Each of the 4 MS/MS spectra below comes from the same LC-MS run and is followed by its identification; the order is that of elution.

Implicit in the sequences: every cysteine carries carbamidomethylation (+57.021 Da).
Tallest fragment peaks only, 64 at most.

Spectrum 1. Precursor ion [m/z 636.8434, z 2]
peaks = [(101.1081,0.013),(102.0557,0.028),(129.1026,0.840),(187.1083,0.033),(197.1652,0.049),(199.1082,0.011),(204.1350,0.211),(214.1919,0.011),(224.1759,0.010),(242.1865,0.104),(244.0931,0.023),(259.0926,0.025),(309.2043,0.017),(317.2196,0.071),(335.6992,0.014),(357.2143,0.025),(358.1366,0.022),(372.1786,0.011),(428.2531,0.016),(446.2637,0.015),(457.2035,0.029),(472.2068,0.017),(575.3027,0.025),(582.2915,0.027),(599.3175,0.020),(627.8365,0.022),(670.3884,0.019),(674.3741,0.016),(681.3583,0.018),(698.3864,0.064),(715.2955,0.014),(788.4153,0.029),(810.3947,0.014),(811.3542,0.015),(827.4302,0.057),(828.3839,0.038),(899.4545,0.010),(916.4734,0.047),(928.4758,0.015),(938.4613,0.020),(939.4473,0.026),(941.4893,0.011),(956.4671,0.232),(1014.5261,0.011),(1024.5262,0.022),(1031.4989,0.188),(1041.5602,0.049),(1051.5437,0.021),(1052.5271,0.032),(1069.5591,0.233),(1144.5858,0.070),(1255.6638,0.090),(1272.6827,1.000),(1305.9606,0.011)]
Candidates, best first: {"KIDQNVEELKG": "confident"}
Calculated mass: 1271.6721 Da; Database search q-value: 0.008
Fragment annotation: 101.1081 [a1]; 102.0557 [E immonium]; 187.1083 [y2-NH3]; 204.1350 [y2]; 214.1919 [a2]; 224.1759 [b2-H2O]; 242.1865 [b2]; 244.0931 [internal DQ]; 259.0926 [internal EE]; 317.2196 [y3]; 357.2143 [b3]; 358.1366 [internal DQN]; 372.1786 [internal EEL]; 428.2531 [y4-H2O]; 446.2637 [y4]; 457.2035 [internal DQNV]; 472.2068 [internal NVEE]; 575.3027 [y5]; 582.2915 [b5-NH3]; 599.3175 [b5]; 627.8365 [parent-H2O^2+]; 670.3884 [a6]; 674.3741 [y6]; 681.3583 [b6-NH3]; 698.3864 [b6]; 788.4153 [y7]; 810.3947 [b7-NH3]; 827.4302 [b7]; 899.4545 [y8-NH3]; 916.4734 [y8]; 928.4758 [a8]; 938.4613 [b8-H2O]; 939.4473 [b8-NH3]; 956.4671 [b8]; 1031.4989 [y9]; 1041.5602 [a9]; 1051.5437 [b9-H2O]; 1052.5271 [b9-NH3]; 1069.5591 [b9]; 1144.5858 [y10]; 1272.6827 [parent]

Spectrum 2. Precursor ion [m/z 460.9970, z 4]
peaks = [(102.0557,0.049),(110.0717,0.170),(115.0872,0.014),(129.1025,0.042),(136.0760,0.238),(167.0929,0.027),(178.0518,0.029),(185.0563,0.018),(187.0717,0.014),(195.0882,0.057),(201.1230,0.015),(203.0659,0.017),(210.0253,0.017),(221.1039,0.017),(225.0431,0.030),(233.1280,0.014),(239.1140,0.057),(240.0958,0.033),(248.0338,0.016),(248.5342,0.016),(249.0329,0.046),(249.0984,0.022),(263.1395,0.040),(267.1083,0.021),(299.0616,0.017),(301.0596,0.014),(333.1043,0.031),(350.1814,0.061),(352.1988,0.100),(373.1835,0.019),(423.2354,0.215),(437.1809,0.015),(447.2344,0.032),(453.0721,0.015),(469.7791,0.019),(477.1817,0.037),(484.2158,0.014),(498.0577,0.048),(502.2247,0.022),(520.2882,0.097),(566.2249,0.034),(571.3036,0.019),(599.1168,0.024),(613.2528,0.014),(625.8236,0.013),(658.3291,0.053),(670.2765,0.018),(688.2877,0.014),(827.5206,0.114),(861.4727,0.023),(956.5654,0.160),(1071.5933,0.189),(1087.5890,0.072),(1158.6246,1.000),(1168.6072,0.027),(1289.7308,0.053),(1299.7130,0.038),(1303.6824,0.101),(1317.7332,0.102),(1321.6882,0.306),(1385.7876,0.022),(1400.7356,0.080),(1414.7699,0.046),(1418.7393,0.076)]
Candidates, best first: {"THLAPYSDELRQRLAA": "confident"}
Calculated mass: 1839.9591 Da; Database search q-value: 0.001
Fragment annotation: 102.0557 [E immonium]; 110.0717 [H immonium]; 136.0760 [Y immonium]; 185.0563 [internal SD-H2O]; 203.0659 [internal SD]; 221.1039 [b2-H2O]; 239.1140 [b2]; 352.1988 [b3]; 423.2354 [b4]; 469.7791 [y8-H2O^2+]; 520.2882 [b5]; 571.3036 [y10-NH3^2+]; 827.5206 [y7]; 956.5654 [y8]; 1071.5933 [y9]; 1158.6246 [y10]; 1303.6824 [y11-H2O]; 1321.6882 [y11]; 1400.7356 [y12-H2O]; 1418.7393 [y12]

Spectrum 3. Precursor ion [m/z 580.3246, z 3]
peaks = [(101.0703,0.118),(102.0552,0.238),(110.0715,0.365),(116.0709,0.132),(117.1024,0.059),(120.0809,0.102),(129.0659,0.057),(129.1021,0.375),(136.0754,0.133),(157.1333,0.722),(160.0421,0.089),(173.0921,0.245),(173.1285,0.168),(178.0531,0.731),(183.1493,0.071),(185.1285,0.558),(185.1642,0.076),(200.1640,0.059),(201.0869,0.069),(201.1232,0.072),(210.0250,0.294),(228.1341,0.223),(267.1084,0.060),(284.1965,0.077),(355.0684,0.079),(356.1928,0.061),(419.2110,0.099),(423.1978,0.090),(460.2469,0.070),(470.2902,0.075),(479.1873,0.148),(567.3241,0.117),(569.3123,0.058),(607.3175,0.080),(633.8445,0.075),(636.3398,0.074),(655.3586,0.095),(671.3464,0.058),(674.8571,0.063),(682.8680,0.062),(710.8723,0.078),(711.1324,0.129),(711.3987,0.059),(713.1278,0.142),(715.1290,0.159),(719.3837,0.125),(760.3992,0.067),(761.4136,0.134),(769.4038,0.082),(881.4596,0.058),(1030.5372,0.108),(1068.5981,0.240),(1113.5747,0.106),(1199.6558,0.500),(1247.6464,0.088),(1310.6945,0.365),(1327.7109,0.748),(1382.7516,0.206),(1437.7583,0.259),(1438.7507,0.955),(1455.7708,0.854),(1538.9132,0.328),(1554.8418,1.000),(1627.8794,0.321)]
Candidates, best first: {"ALVQQMEQLRQKLGP": "confident"}
Calculated mass: 1737.9560 Da; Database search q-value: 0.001
Fragment annotation: 101.0703 [Q immonium]; 102.0552 [E immonium]; 116.0709 [y1]; 157.1333 [a2]; 173.0921 [y2]; 185.1285 [b2]; 228.1341 [internal VQ]; 284.1965 [b3]; 356.1928 [internal VQQ]; 470.2902 [y8^2+]; 655.3586 [y11-H2O^2+]; 719.3837 [y12-H2O^2+]; 769.4038 [y13-NH3^2+]; 1199.6558 [y10]; 1310.6945 [y11-NH3]; 1327.7109 [y11]; 1437.7583 [y12-H2O]; 1438.7507 [y12-NH3]; 1455.7708 [y12]; 1554.8418 [y13]

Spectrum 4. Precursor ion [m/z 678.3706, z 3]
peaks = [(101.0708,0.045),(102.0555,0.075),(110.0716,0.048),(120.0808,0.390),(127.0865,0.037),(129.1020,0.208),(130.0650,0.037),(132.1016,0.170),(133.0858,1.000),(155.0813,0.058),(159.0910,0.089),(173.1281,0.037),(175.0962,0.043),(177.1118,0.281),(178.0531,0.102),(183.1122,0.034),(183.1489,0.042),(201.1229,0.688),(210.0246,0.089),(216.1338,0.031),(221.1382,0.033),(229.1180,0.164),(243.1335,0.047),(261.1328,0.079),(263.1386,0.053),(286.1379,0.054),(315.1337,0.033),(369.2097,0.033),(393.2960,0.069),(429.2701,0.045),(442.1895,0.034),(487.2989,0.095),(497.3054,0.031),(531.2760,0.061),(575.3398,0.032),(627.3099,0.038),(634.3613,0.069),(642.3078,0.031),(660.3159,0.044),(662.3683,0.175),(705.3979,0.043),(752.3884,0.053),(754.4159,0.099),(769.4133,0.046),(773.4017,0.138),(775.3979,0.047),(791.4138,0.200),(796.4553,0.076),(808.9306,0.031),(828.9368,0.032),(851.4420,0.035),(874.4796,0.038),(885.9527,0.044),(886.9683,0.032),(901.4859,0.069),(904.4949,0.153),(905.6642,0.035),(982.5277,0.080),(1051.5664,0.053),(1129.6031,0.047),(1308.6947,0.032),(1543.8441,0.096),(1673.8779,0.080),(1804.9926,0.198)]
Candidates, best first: {"DLGPLTKAWFLESKDSLL": "confident"}
Calculated mass: 2032.0881 Da; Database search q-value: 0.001
Fragment annotation: 102.0555 [E immonium]; 120.0808 [F immonium]; 127.0865 [internal GP-CO]; 132.1016 [y1]; 155.0813 [internal GP]; 159.0910 [W immonium]; 201.1229 [a2]; 216.1338 [internal SK]; 229.1180 [b2]; 243.1335 [internal LE]; 286.1379 [b3]; 369.2097 [internal GPLT]; 575.3398 [y5]; 662.3683 [y6]; 769.4133 [y13^2+]; 773.4017 [y7-H2O]; 791.4138 [y7]; 796.4553 [b8]; 851.4420 [b15^2+]; 874.4796 [y15^2+]; 885.9527 [b16-H2O^2+]; 904.4949 [y8]; 982.5277 [b9]; 1051.5664 [y9]; 1129.6031 [b10]; 1308.6947 [y11]; 1804.9926 [y16]

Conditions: Organism of origin: Homo sapiens. Sample conditions: material: serum. Peptides analyzed as is, no protease digest. The peptides were measured on Q Exactive.